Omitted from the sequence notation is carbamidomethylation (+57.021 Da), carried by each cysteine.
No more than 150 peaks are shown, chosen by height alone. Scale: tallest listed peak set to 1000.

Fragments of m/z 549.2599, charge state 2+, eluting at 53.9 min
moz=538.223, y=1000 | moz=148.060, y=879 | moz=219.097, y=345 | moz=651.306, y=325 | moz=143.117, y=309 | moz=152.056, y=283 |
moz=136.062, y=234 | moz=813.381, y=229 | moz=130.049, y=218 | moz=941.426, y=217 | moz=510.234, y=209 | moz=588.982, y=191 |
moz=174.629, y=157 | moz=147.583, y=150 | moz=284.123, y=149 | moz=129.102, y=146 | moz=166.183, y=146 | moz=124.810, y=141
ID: KLES[Phospho]LDALE (uncertain)
Fragment annotation: 148.060 = y1 | 538.223 = b4 | 651.306 = b5 | 130.049 = y1-H2O | 510.234 = a4

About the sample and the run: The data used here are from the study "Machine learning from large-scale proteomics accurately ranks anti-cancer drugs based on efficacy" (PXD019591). Organism(s): Homo sapiens. The peptides result from digestion with trypsin. Acquisition was done on Q Exactive Plus.